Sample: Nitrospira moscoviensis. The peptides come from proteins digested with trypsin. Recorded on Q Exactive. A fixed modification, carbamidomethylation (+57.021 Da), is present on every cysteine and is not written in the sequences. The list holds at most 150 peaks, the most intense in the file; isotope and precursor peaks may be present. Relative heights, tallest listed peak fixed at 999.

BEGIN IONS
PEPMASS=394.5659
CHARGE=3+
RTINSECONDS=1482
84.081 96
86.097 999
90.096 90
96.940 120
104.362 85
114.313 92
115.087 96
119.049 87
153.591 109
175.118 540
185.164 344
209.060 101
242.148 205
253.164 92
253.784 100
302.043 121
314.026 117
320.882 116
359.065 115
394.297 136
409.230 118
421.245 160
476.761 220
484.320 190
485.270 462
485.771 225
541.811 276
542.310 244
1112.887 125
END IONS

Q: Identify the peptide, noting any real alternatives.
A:
  VLQYLRPHR - confident, 99%

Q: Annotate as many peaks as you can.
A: 86.10 = immonium L/I, 175.12 = y1, 485.27 = y7++, 185.16 = a2, 541.81 = y8++, 542.31 = y8++ 13C, 485.77 = y7++ 13C, 476.76 = y7-NH3++, 242.15 = int. LQ, 421.25 = y6++, 409.23 = y3

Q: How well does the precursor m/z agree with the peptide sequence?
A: Taking 394.5682 as the calculated m/z, the error equals -5.9 ppm.

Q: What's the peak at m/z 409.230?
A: The ion observed at m/z 409.230 is y3. It represents the last 3 residues (PHR), charge 1+.

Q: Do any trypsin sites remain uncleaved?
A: Missed cleavages: none.